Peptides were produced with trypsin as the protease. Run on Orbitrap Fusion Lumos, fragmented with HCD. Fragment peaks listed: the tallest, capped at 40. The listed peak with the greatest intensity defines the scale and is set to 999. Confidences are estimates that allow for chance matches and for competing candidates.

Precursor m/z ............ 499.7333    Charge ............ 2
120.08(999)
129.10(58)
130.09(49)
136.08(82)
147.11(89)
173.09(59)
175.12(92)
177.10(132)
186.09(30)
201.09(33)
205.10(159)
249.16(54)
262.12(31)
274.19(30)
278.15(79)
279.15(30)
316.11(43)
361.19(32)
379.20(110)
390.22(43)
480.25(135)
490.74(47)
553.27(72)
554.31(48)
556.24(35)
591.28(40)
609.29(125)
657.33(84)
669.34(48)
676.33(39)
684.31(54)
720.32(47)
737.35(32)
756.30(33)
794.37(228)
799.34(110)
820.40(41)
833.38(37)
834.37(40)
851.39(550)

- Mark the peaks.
  imm F 120.08
y1-H2O 129.10
y1-NH3 130.09
y1 147.11
a2 177.10
internal GQ 186.09
b2 205.10
b3 262.12
y2 278.15
y3-H2O 361.19
y3 379.20
y4 480.25
y5-H2O 591.28
y5 609.29
y6-NH3 720.32
y6 737.35
y7 794.37
y8-H2O 833.38
y8-NH3 834.37
y8 851.39

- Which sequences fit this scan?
  FGGQETTMK - 99%
Probably co-isolated: AEDMYAGSR [z=2] - y1 175.12, b2 201.09, b3 316.11, y5 553.27, y6 684.31, y7 799.34